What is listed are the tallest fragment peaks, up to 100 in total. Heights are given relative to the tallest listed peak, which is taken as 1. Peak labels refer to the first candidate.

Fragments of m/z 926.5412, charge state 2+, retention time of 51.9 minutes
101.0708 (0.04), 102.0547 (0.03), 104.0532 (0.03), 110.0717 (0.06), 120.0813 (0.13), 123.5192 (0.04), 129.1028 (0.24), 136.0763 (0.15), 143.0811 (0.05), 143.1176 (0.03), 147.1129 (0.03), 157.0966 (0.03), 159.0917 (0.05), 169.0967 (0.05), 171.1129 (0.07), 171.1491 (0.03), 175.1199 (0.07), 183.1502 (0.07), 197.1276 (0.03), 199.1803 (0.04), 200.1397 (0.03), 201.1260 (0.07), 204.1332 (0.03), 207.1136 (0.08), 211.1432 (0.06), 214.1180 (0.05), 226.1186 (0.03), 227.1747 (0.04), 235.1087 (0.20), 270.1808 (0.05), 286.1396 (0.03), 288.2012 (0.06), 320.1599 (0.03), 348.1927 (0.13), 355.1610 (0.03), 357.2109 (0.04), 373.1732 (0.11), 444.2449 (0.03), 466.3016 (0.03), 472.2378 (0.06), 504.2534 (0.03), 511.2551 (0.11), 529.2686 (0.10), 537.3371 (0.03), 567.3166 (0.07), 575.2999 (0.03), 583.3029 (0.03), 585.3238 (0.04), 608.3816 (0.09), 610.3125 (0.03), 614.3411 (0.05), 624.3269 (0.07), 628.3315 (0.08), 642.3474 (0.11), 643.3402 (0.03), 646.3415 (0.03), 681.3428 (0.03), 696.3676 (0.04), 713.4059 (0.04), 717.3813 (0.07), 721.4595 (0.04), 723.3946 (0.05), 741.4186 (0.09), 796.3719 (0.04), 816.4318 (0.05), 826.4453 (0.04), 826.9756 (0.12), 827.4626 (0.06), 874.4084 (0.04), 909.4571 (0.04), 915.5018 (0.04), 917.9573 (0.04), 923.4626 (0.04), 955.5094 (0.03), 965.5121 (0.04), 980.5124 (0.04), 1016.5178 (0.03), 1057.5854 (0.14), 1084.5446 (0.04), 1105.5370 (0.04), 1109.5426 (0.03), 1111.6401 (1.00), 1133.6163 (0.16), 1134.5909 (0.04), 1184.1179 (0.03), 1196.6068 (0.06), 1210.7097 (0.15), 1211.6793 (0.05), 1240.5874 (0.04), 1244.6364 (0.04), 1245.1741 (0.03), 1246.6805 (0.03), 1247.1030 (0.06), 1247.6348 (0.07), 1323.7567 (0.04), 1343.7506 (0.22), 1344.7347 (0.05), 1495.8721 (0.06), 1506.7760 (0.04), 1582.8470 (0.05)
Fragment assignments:
- 147.1129: y1 +K
- 575.2999: y5
- 646.3415: y6 +A
- 717.3813: y7 +A
- 816.4318: y8 +V
- 915.5018: y9 +V
- 1111.6401: y11 +PV
- 1210.7097: y12 +V
- 1582.8470: y16
- 157.0966: b2 +GV
- 270.1808: b3 +L
- 357.2109: b4 +S
- 529.2686: b6 +GD
- 642.3474: b7 +L
- 741.4186: b8 +V
- 373.1732: y3-18
- 628.3315: y6-18
- 511.2551: b6-18
- 624.3269: b7-18
- 723.3946: b8-18
- 129.1028: a2
- 214.1180: AAA internal
- 286.1396: GDL internal
- 466.3016: PVVVA internal
- 537.3371: PVVVAA internal
- 102.0547: imm E
Ranking:
1. GVLSGDLVPVVVAAALEDK, 0.90
Modified residues: none | Elemental formula: C83H142N20O27 | Calculated mass: 1851.0353 Da | Bonds covered: 12 of 18
Probable second peptide in the scan: AYLYPLPIELYEELK/2 at m/z 927.51, with b2 235.1087, b3 348.1927, y5 681.3428, y9 1133.6163, y11 1343.7506

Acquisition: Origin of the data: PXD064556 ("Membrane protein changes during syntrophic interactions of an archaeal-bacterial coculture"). Species listed for the study: Nitratidesulfovibrio vulgaris str. Hildenborough and Methanococcus maripaludis S2. Sample details: material: whole cells; medium: CCMA medium, anaerobic, 37 °C; time: stationary phase. Protein digestion was performed with trypsin. Instrument: Orbitrap Exploris 480, HCD.